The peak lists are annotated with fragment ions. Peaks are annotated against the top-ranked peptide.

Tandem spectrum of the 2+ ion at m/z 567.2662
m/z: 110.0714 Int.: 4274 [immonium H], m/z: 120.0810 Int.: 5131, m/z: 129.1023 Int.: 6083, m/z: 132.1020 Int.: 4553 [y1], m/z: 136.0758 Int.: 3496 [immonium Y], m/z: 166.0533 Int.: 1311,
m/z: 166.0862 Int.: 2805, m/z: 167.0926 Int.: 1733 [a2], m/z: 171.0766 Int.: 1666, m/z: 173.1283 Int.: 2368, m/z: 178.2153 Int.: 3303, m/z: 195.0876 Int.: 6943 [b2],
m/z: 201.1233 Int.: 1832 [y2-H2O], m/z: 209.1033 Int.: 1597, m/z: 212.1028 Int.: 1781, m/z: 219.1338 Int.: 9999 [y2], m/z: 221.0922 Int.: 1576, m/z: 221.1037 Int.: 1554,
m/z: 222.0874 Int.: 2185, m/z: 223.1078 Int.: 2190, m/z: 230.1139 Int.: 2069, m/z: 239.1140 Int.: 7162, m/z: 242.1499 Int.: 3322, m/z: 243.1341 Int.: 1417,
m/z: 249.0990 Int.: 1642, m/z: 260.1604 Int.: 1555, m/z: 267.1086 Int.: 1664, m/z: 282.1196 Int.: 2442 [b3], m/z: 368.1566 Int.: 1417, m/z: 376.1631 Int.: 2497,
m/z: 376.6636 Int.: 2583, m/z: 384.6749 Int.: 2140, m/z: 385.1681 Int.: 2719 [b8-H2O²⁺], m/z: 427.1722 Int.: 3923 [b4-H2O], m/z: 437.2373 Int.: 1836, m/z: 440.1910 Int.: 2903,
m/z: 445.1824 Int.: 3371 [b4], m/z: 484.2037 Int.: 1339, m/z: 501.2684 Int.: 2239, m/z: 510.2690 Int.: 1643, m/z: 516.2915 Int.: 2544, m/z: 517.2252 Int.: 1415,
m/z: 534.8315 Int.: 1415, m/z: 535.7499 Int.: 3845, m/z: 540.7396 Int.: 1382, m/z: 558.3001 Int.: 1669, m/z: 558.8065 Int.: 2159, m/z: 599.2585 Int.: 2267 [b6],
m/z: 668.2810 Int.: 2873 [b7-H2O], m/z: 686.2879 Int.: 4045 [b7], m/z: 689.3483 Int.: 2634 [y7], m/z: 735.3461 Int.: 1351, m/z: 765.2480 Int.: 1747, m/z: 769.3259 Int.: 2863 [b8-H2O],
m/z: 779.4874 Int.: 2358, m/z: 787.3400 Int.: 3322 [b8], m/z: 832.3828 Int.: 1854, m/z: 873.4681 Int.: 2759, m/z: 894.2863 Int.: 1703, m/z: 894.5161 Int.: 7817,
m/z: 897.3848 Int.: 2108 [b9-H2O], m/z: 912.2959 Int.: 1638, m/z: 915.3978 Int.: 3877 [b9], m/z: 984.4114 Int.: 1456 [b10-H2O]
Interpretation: GHSYPGSTQSL (prob. 0.99)
Mods: none
Elemental formula: C48H72N14O18
Calculated mass: 1132.5149 Da
Precursor error: +2.6 ppm
Backbone bonds with an ion: 8 of 10
Residues the ladder does not order: G1-H2, P5-G6

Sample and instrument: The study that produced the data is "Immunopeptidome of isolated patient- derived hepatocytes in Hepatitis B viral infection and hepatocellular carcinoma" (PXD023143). The sample originates from Homo sapiens. Sample details: extract: HLA-I bound peptides (immunoprecipitation). The peptides were analyzed without enzymatic digestion. Instrument and fragmentation method: Orbitrap Fusion Lumos, HCD.